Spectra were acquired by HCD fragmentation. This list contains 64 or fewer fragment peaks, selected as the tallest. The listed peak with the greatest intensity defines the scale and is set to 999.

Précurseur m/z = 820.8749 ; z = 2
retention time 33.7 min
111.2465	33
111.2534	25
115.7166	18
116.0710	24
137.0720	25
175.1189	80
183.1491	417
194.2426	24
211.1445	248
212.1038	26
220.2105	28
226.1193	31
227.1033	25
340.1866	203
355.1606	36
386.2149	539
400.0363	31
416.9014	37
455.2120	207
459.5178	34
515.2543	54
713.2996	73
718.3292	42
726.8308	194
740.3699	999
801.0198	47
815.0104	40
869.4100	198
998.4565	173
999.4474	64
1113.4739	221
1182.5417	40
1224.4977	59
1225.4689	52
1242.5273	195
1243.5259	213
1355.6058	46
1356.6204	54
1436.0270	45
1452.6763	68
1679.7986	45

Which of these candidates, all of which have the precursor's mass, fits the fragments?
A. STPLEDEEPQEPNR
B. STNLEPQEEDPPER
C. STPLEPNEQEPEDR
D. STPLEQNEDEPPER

STPLEDEEPQEPNR, labeled A. The b and y ion matches total 11 for A, 4 for B, 6 for C and 6 for D.

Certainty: confident, 99%
Marked peaks:
  175.1189 y1
  386.2149 y3
  515.2543 y4
  740.3699 y6
  869.4100 y7
  998.4565 y8
  1113.4739 y9
  1242.5273 y10
  1355.6058 y11
  1452.6763 y12
  726.8308 y12++
  1224.4977 y10-H2O
  718.3292 y12-NH3++
  183.1491 internal-PL-CO
  211.1445 internal-PL
  212.1038 internal-PN
  226.1193 internal-PQ
  227.1033 internal-EP
  340.1866 internal-PLE
  355.1606 internal-EPQ
  455.2120 internal-PLED
  713.2996 internal-PLEDEE
  1243.5259 y10 M+1
  1356.6204 y11 M+1